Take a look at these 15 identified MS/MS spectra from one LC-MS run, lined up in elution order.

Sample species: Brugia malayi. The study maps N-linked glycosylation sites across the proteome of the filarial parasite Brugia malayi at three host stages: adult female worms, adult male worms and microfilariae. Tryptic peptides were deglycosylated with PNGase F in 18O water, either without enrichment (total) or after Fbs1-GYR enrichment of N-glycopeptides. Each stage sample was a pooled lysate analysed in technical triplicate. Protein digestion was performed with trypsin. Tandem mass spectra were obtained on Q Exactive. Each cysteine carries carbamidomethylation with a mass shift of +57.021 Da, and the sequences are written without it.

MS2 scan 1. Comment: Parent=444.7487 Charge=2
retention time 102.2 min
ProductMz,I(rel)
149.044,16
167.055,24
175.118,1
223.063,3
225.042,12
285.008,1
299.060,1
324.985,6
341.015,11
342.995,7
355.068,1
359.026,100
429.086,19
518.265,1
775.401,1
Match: LGSLSQQR
Confidence: high
PTMs: none
Formula: C36H65N13O13
Mass error: +0.4 ppm
From protein: Alpha-actinin, sarcomeric (Bma-atn-1, A0A4E9FQY1)
Protein positions: 514-521
Stretches of unproven order: G2-L4, S5-Q7
Fragment annotation: [(175.12, "y1"), (518.27, "y4"), (775.40, "y7")]

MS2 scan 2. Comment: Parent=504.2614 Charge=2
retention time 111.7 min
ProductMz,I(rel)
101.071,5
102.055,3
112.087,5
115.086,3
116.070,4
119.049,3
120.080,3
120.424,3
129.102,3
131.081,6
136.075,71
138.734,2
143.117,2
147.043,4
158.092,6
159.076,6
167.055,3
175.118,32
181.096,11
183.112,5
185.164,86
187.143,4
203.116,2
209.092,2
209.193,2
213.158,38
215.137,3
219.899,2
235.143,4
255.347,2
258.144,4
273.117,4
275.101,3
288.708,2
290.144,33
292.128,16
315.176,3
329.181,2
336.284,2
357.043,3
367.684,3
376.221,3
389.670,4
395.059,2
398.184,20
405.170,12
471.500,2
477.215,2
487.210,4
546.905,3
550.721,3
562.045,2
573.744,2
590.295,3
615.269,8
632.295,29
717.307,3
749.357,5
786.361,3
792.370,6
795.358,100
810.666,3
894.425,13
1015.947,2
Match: LVYQVDDR
Confidence: very high
PTMs: none
Formula: C44H70N12O15
Mass error: -0.1 ppm
From protein: BMA-LGC-34, isoform a (Bma-lgc-34, A0A1P6C6I1)
Protein positions: 102-109
Stretches of unproven order: Q4-V5
Fragment annotation: [(175.12, "y1"), (290.14, "y2"), (405.17, "y3"), (632.30, "y5"), (795.36, "y6"), (398.18, "y6²⁺"), (894.43, "y7"), (213.16, "b2"), (376.22, "b3"), (158.09, "y1-NH3"), (273.12, "y2-NH3"), (487.21, "y4-NH3"), (615.27, "y5-NH3"), (389.67, "y6-NH3²⁺"), (185.16, "a2"), (292.13, "int YQ"), (101.07, "immonium Q"), (112.09, "immonium R-NH3"), (136.08, "immonium Y")]

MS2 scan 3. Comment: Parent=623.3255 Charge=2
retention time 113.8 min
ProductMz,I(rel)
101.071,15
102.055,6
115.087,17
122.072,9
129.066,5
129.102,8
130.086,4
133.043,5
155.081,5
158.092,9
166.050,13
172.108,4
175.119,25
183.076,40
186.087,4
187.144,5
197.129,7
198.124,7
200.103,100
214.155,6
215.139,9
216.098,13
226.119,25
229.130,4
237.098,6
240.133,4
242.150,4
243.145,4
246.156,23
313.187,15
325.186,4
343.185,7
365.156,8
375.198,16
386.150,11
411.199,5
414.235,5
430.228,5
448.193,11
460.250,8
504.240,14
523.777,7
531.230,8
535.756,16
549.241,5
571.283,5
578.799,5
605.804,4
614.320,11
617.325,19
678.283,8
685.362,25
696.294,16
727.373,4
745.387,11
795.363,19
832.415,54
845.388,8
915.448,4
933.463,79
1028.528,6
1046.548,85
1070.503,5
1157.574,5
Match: AQLTSQLEEAR
Confidence: very high
PTMs: none
Formula: C51H88N16O20
Mass error: +0.3 ppm
Stretches of unproven order: A1-Q2
Fragment annotation: [(175.12, "y1"), (246.16, "y2"), (375.20, "y3"), (504.24, "y4"), (617.33, "y5"), (745.39, "y6"), (832.42, "y7"), (933.46, "y8"), (1046.55, "y9"), (523.78, "y9²⁺"), (200.10, "b2"), (313.19, "b3"), (414.24, "b4"), (158.09, "y1-NH3"), (229.13, "y2-NH3"), (727.37, "y6-H2O"), (915.45, "y8-H2O"), (1028.53, "y9-H2O"), (1157.57, "y10-NH3"), (578.80, "y10-H2O²⁺"), (183.08, "b2-NH3"), (172.11, "a2"), (614.32, "precursor-H2O²⁺"), (187.14, "int LT-CO"), (197.13, "int LT-H2O"), (214.16, "int QL-CO"), (215.14, "int LT"), (216.10, "int SQ"), (242.15, "int QL"), (430.23, "int QLTS"), (101.07, "immonium Q"), (102.06, "immonium E")]

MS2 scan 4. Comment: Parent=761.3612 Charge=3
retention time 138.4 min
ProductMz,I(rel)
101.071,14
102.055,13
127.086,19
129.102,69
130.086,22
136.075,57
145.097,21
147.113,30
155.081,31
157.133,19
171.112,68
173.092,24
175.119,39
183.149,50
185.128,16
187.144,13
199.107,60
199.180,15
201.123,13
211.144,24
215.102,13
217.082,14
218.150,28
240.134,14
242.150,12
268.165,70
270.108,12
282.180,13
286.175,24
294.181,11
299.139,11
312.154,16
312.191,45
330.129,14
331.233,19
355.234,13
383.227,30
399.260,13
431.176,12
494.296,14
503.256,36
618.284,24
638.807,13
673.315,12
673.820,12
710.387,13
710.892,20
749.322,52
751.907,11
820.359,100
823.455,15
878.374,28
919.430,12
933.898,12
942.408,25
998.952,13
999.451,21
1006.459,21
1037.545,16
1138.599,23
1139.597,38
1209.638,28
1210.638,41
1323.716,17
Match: ATLLQSEKEEM[+15.9949]SVAMDQAER
Confidence: very high
PTMs: oxidation on M11
Formula: C92H156N26O37S2
Mass error: +2.3 ppm
Stretches of unproven order: A1-T2, S6-M11, Q17-E19
Fragment annotation: [(175.12, "y1"), (503.26, "y4"), (618.28, "y5"), (749.32, "y6"), (820.36, "y7"), (919.43, "y8"), (1006.46, "y9"), (878.37, "y15²⁺"), (942.41, "y16²⁺"), (998.95, "y17²⁺"), (173.09, "b2"), (286.18, "b3"), (399.26, "b4"), (638.81, "b11²⁺"), (933.90, "y16-NH3²⁺"), (155.08, "b2-H2O"), (268.17, "b3-H2O"), (673.32, "b12-H2O²⁺"), (145.10, "a2"), (355.23, "int LLQ"), (101.07, "immonium Q"), (102.06, "immonium E"), (673.82, "b12-H2O²⁺ isotope"), (999.45, "y17²⁺ isotope")]
Looks chimeric with: TPIATDVDLTYLAK/2 at m/z 760.91, with y1 147.11, b2 199.11, y2 218.15, b3 312.19, y3 331.23, b4 383.23, y4 494.30, y7 823.46, y9 1037.55, y10 1138.60, y11 1209.64

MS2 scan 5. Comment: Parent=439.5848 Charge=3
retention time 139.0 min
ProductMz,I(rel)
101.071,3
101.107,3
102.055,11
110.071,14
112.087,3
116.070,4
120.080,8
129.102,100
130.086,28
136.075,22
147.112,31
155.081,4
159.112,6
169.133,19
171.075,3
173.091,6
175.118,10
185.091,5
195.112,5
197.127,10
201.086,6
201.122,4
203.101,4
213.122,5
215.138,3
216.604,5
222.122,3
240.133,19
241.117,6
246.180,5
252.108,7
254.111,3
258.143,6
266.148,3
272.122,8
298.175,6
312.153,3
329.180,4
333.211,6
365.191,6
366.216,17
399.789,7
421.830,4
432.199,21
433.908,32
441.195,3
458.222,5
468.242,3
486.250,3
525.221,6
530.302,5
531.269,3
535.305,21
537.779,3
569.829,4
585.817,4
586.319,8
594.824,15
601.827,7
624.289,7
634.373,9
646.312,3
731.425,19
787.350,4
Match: KEAEKPVTTSVK
Confidence: very high
PTMs: none
Formula: C57H101N15O20
Mass error: -1.6 ppm
From protein: ATP synthase epsilon chain, mitochondrial, putative (bma-hpo-18, A0A0J9XXR1)
Protein positions: 40-51
Stretches of unproven order: none
Fragment annotation: [(147.11, "y1"), (246.18, "y2"), (333.21, "y3"), (535.31, "y5"), (634.37, "y6"), (731.43, "y7"), (366.22, "y7²⁺"), (530.30, "y10²⁺"), (594.82, "y11²⁺"), (258.14, "b2"), (329.18, "b3"), (458.22, "b4"), (586.32, "b5"), (585.82, "b11²⁺"), (129.10, "y1-H2O"), (130.09, "y1-NH3"), (240.13, "b2-H2O"), (241.12, "b2-NH3"), (312.15, "b3-NH3"), (441.20, "b4-NH3"), (101.11, "a1"), (433.91, "precursor-NH3³⁺"), (169.13, "int PV-CO"), (173.09, "int EA-CO"), (185.09, "int TT-H2O"), (197.13, "int PV"), (201.09, "int EA"), (201.12, "int VT"), (203.10, "int TT"), (298.18, "int PVT"), (486.25, "int PVTTS"), (102.06, "immonium E")]

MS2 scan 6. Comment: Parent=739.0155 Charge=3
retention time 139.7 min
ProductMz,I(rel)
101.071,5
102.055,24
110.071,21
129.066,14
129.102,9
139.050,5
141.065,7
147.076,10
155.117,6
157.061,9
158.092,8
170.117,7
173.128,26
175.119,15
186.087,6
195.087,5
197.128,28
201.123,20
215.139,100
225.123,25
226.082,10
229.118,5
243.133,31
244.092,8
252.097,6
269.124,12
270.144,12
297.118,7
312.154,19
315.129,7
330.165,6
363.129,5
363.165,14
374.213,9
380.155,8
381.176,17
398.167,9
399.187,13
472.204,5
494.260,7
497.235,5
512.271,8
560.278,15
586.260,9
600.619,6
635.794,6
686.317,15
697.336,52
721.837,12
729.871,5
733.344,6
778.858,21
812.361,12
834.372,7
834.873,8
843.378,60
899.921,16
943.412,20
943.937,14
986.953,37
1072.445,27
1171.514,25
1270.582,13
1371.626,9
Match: ELSSIENATVVEMDHGEQAR
Confidence: very high
PTMs: none
Formula: C90H147N27O36S
Mass error: +1.1 ppm
From protein: Glycogen [starch] synthase (Bm7873, A0A4E9ETN5)
Protein positions: 23-42
Stretches of unproven order: E1-L2, G16-E17, Q18-A19
Fragment annotation: [(175.12, "y1"), (374.21, "y3"), (560.28, "y5"), (697.34, "y6"), (812.36, "y7"), (472.20, "y8²⁺"), (1072.45, "y9"), (1171.51, "y10"), (586.26, "y10²⁺"), (1270.58, "y11"), (635.79, "y11²⁺"), (1371.63, "y12"), (686.32, "y12²⁺"), (721.84, "y13²⁺"), (778.86, "y14²⁺"), (843.38, "y15²⁺"), (899.92, "y16²⁺"), (986.95, "y18²⁺"), (243.13, "b2"), (330.17, "b3"), (158.09, "y1-NH3"), (834.37, "y15-H2O²⁺"), (834.87, "y15-NH3²⁺"), (225.12, "b2-H2O"), (312.15, "b3-H2O"), (399.19, "b4-H2O"), (512.27, "b5-H2O"), (102.06, "a1"), (215.14, "a2"), (173.13, "int LS-CO"), (186.09, "int NA"), (195.09, "int HG"), (201.12, "int LS"), (226.08, "int EN-H2O"), (229.12, "int VE"), (244.09, "int EN"), (297.12, "int ENA-H2O"), (315.13, "int ENA"), (101.07, "immonium Q"), (110.07, "immonium H")]

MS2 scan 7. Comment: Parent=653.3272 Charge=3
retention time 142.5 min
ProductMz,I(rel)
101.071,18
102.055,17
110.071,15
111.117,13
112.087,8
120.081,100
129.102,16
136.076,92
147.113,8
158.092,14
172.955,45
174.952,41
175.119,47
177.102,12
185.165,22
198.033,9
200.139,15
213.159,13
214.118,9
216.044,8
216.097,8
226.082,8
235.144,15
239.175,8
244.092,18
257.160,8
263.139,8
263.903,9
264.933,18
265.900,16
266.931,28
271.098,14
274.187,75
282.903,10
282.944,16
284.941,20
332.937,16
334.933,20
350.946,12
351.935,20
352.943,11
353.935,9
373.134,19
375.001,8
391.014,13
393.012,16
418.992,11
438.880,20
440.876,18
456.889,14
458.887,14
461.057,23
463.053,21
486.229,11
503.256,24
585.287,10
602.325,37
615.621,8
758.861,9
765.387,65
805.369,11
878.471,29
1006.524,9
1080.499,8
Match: IVNEEYGFQIYVNDVR
Confidence: very high
PTMs: none
Formula: C89H132N22O28
Mass error: +0.8 ppm
From protein: Galectin (bma-lec-1, A0A0K0JMF7)
Protein positions: 232-247
Stretches of unproven order: I1-V2, N3-E5, Y6-G7, N13-D14
Fragment annotation: [(175.12, "y1"), (274.19, "y2"), (503.26, "y4"), (602.33, "y5"), (765.39, "y6"), (878.47, "y7"), (1006.52, "y8"), (213.16, "b2"), (585.29, "b5"), (805.37, "b7"), (1080.50, "b9"), (158.09, "y1-NH3"), (257.16, "y2-NH3"), (486.23, "y4-NH3"), (185.17, "a2"), (214.12, "int VN"), (216.10, "int NE-CO"), (226.08, "int NE-H2O"), (235.14, "int YV-CO"), (244.09, "int NE"), (263.14, "int YV"), (373.13, "int NEE"), (101.07, "immonium Q"), (102.06, "immonium E"), (112.09, "immonium R-NH3"), (120.08, "immonium F"), (136.08, "immonium Y")]

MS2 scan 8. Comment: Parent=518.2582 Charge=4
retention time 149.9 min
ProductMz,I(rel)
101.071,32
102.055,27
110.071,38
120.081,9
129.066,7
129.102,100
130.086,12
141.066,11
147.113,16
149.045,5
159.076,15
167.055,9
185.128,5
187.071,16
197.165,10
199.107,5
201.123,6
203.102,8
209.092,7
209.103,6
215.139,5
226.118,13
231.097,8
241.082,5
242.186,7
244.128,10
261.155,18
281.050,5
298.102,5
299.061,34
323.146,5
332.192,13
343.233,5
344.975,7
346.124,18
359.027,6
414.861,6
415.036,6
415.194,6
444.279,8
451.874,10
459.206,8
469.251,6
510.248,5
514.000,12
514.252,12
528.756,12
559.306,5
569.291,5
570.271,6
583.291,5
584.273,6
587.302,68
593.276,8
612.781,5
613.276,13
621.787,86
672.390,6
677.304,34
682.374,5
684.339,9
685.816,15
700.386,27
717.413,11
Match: KITEDLQGEEDKTNHANK
Confidence: very high
PTMs: none
Formula: C85H140N26O34
Mass error: +0.6 ppm
Stretches of unproven order: K1-I2, E4-D5, E10-K12
Fragment annotation: [(147.11, "y1"), (261.16, "y2"), (332.19, "y3"), (469.25, "y4"), (583.29, "y5"), (684.34, "y6"), (528.76, "y9²⁺"), (593.28, "y10²⁺"), (621.79, "y11²⁺"), (414.86, "y11³⁺"), (685.82, "y12²⁺"), (242.19, "b2"), (343.23, "b3"), (587.30, "b5"), (700.39, "b6"), (129.10, "y1-H2O"), (130.09, "y1-NH3"), (244.13, "y2-NH3"), (584.27, "y10-H2O²⁺"), (612.78, "y11-H2O²⁺"), (613.28, "y11-NH3²⁺"), (677.30, "y12-NH3²⁺"), (569.29, "b5-H2O"), (570.27, "b5-NH3"), (682.37, "b6-H2O"), (559.31, "a5"), (672.39, "a6"), (514.00, "precursor-NH3⁴⁺"), (159.08, "int GE-CO"), (187.07, "int GE"), (203.10, "int TE-CO"), (209.10, "int HA"), (215.14, "int IT"), (231.10, "int TE"), (323.15, "int NHA"), (346.12, "int TED"), (459.21, "int ITED"), (101.07, "immonium Q"), (102.06, "immonium E"), (110.07, "immonium H"), (415.19, "y11³⁺ isotope"), (514.25, "precursor-NH3⁴⁺ isotope")]

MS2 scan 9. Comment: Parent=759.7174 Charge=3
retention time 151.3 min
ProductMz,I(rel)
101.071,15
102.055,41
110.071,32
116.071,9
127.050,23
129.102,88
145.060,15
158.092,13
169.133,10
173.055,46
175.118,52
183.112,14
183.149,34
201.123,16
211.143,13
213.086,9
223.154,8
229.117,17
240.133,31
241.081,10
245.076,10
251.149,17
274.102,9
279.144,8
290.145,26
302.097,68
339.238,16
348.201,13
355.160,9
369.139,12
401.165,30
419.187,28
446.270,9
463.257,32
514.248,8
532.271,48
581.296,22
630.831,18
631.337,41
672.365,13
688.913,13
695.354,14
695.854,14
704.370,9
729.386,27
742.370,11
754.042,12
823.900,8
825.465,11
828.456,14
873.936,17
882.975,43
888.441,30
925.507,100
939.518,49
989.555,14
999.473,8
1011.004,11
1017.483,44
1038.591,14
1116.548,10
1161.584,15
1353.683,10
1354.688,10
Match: EKPIHLAGDEAVEEQVIEDR
Confidence: high
PTMs: none
Formula: C97H157N27O36
Mass error: +0.8 ppm
From protein: Bm5950, isoform a (Bm5950, A0A0J9XPZ5)
Protein positions: 117-136
Stretches of unproven order: E1-A11, E14-Q15
Fragment annotation: [(175.12, "y1"), (290.15, "y2"), (419.19, "y3"), (532.27, "y4"), (631.34, "y5"), (888.44, "y7"), (1017.48, "y8"), (1116.55, "y9"), (1161.58, "b11"), (581.30, "b11²⁺"), (630.83, "b12²⁺"), (695.35, "b13²⁺"), (823.90, "b15²⁺"), (158.09, "y1-NH3"), (742.37, "y6-NH3"), (999.47, "y8-H2O"), (240.13, "b2-H2O"), (102.06, "a1"), (754.04, "precursor-NH3³⁺"), (339.24, "int KPI"), (348.20, "int PIH"), (101.07, "immonium Q"), (110.07, "immonium H"), (695.85, "b13²⁺ isotope")]
Looks chimeric with: GDEVIDTGDPIKIPVGPETLGR/3 at m/z 760.07, with b2 173.06, b3 302.10, b4 401.17, y4 446.27, b5 514.25, y6 672.37, y7 729.39, y8 828.46, y9 925.51, y10 1038.59, b13 1353.68

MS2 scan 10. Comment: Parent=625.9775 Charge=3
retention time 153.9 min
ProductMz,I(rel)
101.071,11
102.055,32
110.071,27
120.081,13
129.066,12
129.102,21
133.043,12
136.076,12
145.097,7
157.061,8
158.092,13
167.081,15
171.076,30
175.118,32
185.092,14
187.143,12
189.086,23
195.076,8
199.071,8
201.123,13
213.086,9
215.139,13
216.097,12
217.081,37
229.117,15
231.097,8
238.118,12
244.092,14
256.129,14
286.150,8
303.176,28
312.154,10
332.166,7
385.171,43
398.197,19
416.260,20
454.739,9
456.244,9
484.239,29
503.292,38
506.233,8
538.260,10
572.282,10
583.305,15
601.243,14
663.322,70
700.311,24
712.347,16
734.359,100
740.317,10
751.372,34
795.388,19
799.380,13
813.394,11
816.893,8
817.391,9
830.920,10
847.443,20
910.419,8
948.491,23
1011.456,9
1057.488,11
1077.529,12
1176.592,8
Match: TDPSAEVVETLACSIGAR
Confidence: very high
PTMs: only the fixed ones
Formula: C77H130N22O30S
Mass error: +3.3 ppm
From protein: Proteasome subunit alpha type (bma-pas-6, A0A0K0J8C5)
Protein positions: 147-164
Stretches of unproven order: T1-D2, P3-E6, G16-A17
Fragment annotation: [(175.12, "y1"), (303.18, "y3"), (416.26, "y4"), (503.29, "y5"), (663.32, "y6"), (332.17, "y6²⁺"), (734.36, "y7"), (847.44, "y8"), (948.49, "y9"), (1077.53, "y10"), (1176.59, "y11"), (217.08, "b2"), (601.24, "b6"), (700.31, "b7"), (799.38, "b8"), (158.09, "y1-NH3"), (286.15, "y3-NH3"), (199.07, "b2-H2O"), (910.42, "b9-H2O"), (1011.46, "b10-H2O"), (189.09, "a2"), (101.07, "int GA-CO"), (129.07, "int GA"), (167.08, "int PS-H2O"), (185.09, "int PS"), (187.14, "int TL-CO"), (201.12, "int SI"), (213.09, "int DP"), (215.14, "int TL"), (229.12, "int EV"), (231.10, "int ET"), (238.12, "int PSA-H2O"), (256.13, "int PSA"), (385.17, "int PSAE"), (484.24, "int PSAEV"), (583.31, "int PSAEVV"), (102.06, "immonium E"), (133.04, "immonium C(cam)")]

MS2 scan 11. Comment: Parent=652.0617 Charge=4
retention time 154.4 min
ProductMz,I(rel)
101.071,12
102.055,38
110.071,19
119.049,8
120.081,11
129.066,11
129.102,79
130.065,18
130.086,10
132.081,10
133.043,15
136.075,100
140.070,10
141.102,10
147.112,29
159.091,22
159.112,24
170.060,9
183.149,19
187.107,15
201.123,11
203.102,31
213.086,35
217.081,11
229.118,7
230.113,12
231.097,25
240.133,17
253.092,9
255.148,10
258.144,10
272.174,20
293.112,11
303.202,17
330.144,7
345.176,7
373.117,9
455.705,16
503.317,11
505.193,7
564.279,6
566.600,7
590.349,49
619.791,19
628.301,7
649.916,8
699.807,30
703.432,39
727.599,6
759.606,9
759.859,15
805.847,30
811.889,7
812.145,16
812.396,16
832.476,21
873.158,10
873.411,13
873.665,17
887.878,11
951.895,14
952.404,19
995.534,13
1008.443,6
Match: WLKDDHDVTQCPDYEISSIGVK
Confidence: high
PTMs: only the fixed ones
Formula: C114H173N29O39S
Mass error: +0.4 ppm
Stretches of unproven order: W1-D7, V8-Q10, P12-D13, S18-I19, G20-V21
Fragment annotation: [(147.11, "y1"), (303.20, "y3"), (503.32, "y5"), (590.35, "y6"), (703.43, "y7"), (832.48, "y8"), (995.53, "y9"), (455.71, "b7²⁺"), (619.79, "b10²⁺"), (699.81, "b11²⁺"), (805.85, "b13²⁺"), (951.90, "b15²⁺"), (1008.44, "b16²⁺"), (129.10, "y1-H2O"), (130.09, "y1-NH3"), (272.17, "a2"), (201.12, "int VT"), (213.09, "int PD"), (230.11, "int TQ"), (240.13, "int SIG-H2O"), (253.09, "int DH"), (258.14, "int SIG"), (293.11, "int YE"), (345.18, "int SSIG"), (373.12, "int CPD"), (505.19, "int PDYE"), (101.07, "immonium Q"), (102.06, "immonium E"), (110.07, "immonium H"), (133.04, "immonium C(cam)"), (136.08, "immonium Y"), (159.09, "immonium W"), (952.40, "b15²⁺ isotope")]

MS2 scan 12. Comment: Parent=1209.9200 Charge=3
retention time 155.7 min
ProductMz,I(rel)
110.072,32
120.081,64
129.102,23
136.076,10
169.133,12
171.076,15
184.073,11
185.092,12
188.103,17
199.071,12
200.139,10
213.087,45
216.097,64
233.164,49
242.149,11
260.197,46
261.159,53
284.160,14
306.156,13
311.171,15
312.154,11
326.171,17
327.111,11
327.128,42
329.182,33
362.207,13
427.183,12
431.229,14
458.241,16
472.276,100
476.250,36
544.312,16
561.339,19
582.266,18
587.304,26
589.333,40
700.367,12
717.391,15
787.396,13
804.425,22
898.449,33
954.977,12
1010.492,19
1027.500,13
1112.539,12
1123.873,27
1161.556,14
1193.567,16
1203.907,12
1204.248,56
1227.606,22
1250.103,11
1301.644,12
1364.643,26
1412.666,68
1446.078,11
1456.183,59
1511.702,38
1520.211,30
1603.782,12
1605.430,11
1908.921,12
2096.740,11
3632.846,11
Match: FLTNIQSPGGDLYEGQPAHFEVTVEPVDDPDLK
Confidence: high
PTMs: none
Formula: C163H243N39O55
Mass error: -1.0 ppm
From protein: Prion-like-, putative (Bma-ketn-1, A0A4E9FQM8)
Protein positions: 3125-3157
Stretches of unproven order: F1-L2, P8-V22, T23-V24, P26-D28, P30-D31, L32-K33
Fragment annotation: [(260.20, "y2"), (472.28, "y4"), (587.30, "y5"), (898.45, "y8"), (1027.50, "y9"), (1227.61, "y11"), (1412.67, "y26²⁺"), (1456.18, "y27²⁺"), (1520.21, "y28²⁺"), (261.16, "b2"), (362.21, "b3"), (476.25, "b4"), (589.33, "b5"), (717.39, "b6"), (804.43, "b7"), (129.10, "y1-H2O"), (1511.70, "y28-NH3²⁺"), (458.24, "b4-H2O"), (700.37, "b6-NH3"), (787.40, "b7-NH3"), (1112.54, "b11-H2O"), (233.16, "a2"), (561.34, "a5"), (1203.91, "precursor-H2O³⁺"), (1204.25, "precursor-NH3³⁺"), (185.09, "int SP"), (188.10, "int TN-CO"), (213.09, "int DP"), (216.10, "int TN"), (242.15, "int IQ"), (306.16, "int PAH"), (311.17, "int LTN-H2O"), (312.15, "int PVD"), (326.17, "int VEP"), (327.13, "int PGGD"), (329.18, "int LTN"), (427.18, "int PVDD"), (582.27, "int PAHFE"), (110.07, "immonium H"), (120.08, "immonium F"), (136.08, "immonium Y")]

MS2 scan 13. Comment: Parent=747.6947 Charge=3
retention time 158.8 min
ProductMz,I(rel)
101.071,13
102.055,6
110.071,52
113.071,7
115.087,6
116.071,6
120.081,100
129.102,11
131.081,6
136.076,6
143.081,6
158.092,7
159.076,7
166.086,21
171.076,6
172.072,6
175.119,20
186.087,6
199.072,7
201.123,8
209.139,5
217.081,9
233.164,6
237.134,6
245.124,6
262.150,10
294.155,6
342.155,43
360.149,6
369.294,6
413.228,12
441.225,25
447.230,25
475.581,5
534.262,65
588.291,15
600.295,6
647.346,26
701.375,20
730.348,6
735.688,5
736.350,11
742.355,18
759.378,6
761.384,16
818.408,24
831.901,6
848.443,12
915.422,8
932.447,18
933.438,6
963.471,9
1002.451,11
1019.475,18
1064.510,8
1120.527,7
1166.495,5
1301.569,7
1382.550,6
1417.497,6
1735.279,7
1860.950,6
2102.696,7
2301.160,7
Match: FGHVFLFDTGTSNGNLSGQSR
Confidence: very high
PTMs: none
Formula: C98H145N29O32
Mass error: +0.5 ppm
From protein: Actin-interacting protein 1 (Bm13695, A0A0K0IYL8)
Protein positions: 131-151
Stretches of unproven order: F1-H3, G18-Q19
Fragment annotation: [(175.12, "y1"), (262.15, "y2"), (447.23, "y4"), (534.26, "y5"), (647.35, "y6"), (761.38, "y7"), (818.41, "y8"), (932.45, "y9"), (1019.48, "y10"), (1120.53, "y11"), (342.16, "b3"), (441.23, "b4"), (588.29, "b5"), (701.38, "b6"), (848.44, "b7"), (963.47, "b8"), (1064.51, "b9"), (158.09, "y1-NH3"), (245.12, "y2-NH3"), (915.42, "y9-NH3"), (1002.45, "y10-NH3"), (413.23, "a4"), (131.08, "int TG-CO"), (159.08, "int TG"), (172.07, "int NG"), (186.09, "int GQ"), (199.07, "int DT-H2O"), (201.12, "int LS"), (209.14, "int HV-CO"), (217.08, "int DT"), (237.13, "int HV"), (294.16, "int GHV"), (360.15, "int GTSN"), (101.07, "immonium Q"), (110.07, "immonium H"), (120.08, "immonium F")]

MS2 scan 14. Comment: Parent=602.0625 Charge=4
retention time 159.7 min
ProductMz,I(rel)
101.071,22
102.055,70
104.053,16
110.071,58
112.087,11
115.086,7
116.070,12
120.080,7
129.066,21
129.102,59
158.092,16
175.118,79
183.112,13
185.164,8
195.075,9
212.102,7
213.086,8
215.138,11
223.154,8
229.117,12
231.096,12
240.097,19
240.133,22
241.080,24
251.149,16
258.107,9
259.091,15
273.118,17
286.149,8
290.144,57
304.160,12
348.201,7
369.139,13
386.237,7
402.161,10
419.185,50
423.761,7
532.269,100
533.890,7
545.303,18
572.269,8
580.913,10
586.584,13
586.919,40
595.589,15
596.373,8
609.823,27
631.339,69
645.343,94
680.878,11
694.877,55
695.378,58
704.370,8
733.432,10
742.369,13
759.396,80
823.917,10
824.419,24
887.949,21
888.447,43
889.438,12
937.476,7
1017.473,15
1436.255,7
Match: KEKPIHLAGDEAVEEQVIEDR
Confidence: very high
PTMs: none
Formula: C103H169N29O37
Mass error: -1.0 ppm
From protein: Bm5950, isoform a (Bm5950, A0A0J9XPZ5)
Protein positions: 116-136
Stretches of unproven order: K1-K3, P4-I5, A8-D10
Fragment annotation: [(175.12, "y1"), (290.14, "y2"), (419.19, "y3"), (532.27, "y4"), (631.34, "y5"), (759.40, "y6"), (1017.47, "y8"), (386.24, "b3"), (596.37, "b5"), (733.43, "b6"), (423.76, "b7²⁺"), (545.30, "b10²⁺"), (609.82, "b11²⁺"), (645.34, "b12²⁺"), (694.88, "b13²⁺"), (823.92, "b15²⁺"), (887.95, "b16²⁺"), (937.48, "b17²⁺"), (158.09, "y1-NH3"), (273.12, "y2-NH3"), (402.16, "y3-NH3"), (742.37, "y6-NH3"), (240.13, "b2-H2O"), (129.07, "int AG"), (223.15, "int IH-CO"), (229.12, "int VE"), (231.10, "int EE-CO"), (240.10, "int EQ-H2O"), (241.08, "int EE-H2O"), (251.15, "int IH"), (258.11, "int EQ"), (259.09, "int EE"), (348.20, "int PIH"), (101.07, "immonium Q"), (102.06, "immonium E"), (110.07, "immonium H"), (112.09, "immonium R-NH3"), (695.38, "b13²⁺ isotope"), (888.45, "b16²⁺ isotope")]

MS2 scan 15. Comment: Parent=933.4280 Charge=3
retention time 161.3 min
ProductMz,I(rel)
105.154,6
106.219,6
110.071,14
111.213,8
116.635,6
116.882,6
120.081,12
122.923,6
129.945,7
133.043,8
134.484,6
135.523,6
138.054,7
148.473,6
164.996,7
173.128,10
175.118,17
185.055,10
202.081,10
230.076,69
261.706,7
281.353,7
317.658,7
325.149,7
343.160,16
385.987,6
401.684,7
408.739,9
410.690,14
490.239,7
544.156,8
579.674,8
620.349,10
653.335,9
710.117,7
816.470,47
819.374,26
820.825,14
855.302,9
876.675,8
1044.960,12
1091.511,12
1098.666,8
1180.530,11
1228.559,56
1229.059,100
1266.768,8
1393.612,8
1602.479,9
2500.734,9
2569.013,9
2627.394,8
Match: DNLPPICTHNMLDDACDPVLNAFR
Confidence: high
PTMs: only the fixed ones
Formula: C118H184N34O39S3
Mass error: -0.0 ppm
From protein: Glycogen [starch] synthase (Bm7873, A0A4E9ETN5)
Protein positions: 477-500
Stretches of unproven order: D1-N2, P4-D17, P18-V19, L20-F23
Fragment annotation: [(175.12, "y1"), (620.35, "y5"), (816.47, "y7"), (408.74, "y7²⁺"), (1228.56, "y21²⁺"), (819.37, "y21³⁺"), (230.08, "b2"), (343.16, "b3"), (490.24, "y4-NH3"), (325.15, "b3-H2O"), (202.08, "a2"), (110.07, "immonium H"), (120.08, "immonium F"), (133.04, "immonium C(cam)"), (1229.06, "y21²⁺ isotope")]